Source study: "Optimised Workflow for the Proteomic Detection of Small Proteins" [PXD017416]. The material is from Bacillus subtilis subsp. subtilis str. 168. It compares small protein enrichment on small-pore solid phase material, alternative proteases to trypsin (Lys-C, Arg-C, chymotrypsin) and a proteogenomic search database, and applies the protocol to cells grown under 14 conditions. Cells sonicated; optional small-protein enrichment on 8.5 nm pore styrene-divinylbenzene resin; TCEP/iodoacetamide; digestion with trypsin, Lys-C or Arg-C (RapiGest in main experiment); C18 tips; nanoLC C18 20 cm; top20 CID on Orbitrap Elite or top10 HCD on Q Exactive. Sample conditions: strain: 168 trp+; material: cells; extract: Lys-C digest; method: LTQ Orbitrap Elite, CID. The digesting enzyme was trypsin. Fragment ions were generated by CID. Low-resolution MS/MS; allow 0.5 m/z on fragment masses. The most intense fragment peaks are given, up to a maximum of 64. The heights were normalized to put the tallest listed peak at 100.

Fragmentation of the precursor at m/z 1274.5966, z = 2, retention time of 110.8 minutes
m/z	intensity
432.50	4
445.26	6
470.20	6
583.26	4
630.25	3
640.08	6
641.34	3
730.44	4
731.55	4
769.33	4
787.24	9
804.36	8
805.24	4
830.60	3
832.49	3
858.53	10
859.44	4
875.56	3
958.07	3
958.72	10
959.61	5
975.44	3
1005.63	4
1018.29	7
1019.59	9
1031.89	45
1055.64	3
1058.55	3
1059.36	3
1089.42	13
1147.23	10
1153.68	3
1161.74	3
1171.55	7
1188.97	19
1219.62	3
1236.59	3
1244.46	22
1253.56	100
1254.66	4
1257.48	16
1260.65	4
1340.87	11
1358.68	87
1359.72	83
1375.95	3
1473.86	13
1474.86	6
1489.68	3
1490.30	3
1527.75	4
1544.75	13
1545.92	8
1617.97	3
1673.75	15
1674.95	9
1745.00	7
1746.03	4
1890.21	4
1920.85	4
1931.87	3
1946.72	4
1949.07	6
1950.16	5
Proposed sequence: [Carbamyl]-EAQDLGFAEADPTSDVEGLDAARK (75%)
Neutral mass: 2547.179 Da
Fragment ions: 445.26 is y4, 730.44 is y7 +GLD, 859.44 is y8 +E, 958.72 is y9 +V, 1358.68 is y13, 1473.86 is y14 +D, 1544.75 is y15 +A, 1673.75 is y16 +E, 1949.07 is y19 +GFA, 1031.89 is y20(2+) +L, 1089.42 is y21(2+) +D, 1188.97 is y23(2+) +AQ, 804.36 is b7, 1055.64 is y10-H2O, 1527.75 is y15-NH3, 1931.87 is y19-NH3, 470.20 is b4-NH3, 583.26 is b5-NH3, 787.24 is b7-NH3, 858.53 is b8-NH3, 1058.55 is b10-NH3, 805.24 is b7+i, 959.61 is y9+i, 1059.36 is b10-NH3+i, 1359.72 is y13+i, 1474.86 is y14+i, 1545.92 is y15+i, 1950.16 is y19+i